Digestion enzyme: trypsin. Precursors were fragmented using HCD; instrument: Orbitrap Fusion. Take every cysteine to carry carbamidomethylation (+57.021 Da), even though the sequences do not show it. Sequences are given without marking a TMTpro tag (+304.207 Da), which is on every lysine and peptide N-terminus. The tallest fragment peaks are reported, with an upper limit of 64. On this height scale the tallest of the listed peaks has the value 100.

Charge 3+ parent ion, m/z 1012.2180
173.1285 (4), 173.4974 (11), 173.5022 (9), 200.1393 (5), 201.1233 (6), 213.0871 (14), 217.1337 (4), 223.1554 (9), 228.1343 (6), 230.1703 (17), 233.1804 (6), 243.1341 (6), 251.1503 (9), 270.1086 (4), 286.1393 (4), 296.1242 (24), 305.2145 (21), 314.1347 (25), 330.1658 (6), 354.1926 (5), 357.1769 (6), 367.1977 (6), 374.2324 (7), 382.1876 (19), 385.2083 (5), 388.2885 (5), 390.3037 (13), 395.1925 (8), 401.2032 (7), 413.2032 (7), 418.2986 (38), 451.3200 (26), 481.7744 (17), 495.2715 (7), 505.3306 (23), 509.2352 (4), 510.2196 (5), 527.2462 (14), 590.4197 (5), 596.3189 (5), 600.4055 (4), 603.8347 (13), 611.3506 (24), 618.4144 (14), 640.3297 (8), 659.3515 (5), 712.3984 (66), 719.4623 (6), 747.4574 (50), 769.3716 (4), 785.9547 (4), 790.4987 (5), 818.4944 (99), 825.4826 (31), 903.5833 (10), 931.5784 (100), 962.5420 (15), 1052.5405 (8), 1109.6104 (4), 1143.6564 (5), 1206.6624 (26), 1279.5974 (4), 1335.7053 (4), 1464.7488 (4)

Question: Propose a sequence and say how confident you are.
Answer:
1. LSLEAIPDTVNLEEPFHITCK	99%

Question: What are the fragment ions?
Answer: b6+ at 931.5784, b5+ at 818.4944, y3+ at 712.3984, b4+ at 747.4574, b1+ at 418.2986, y4+ at 825.4826, y7+ at 1206.6624, y1+ at 451.3200, internal PDT at 314.1347, y2+ at 611.3506, internal PDT-H2O at 296.1242, b2+ at 505.3306, whole tag at 305.2145, internal PFH at 382.1876, y5++ at 481.7744, y5+ at 962.5420, internal PDTVN at 527.2462, b3+ at 618.4144, internal PD at 213.0871, a1+ at 390.3037, y7++ at 603.8347, a6+ at 903.5833, internal HI-CO at 223.1554, internal HI at 251.1503, internal PDTVNL at 640.3297, y15++ at 1052.5405, internal SLEA at 401.2032, internal PDTV at 413.2032, internal PFHI at 495.2715, a4+ at 719.4623, internal SL at 201.1233, internal SLE at 330.1658, internal NL at 228.1343, internal NLE at 357.1769, internal LE at 243.1341, internal NL-CO at 200.1393, y8-H2O++ at 659.3515, a3+ at 590.4197, b8+ at 1143.6564, internal PFHIT at 596.3189, a5+ at 790.4987, internal SL-CO at 173.1285, b3-H2O+ at 600.4055, y8+ at 1335.7053, y9+ at 1464.7488, y6+ at 1109.6104

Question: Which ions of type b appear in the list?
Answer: b1, b2, b3, b4, b5, b6 and b8.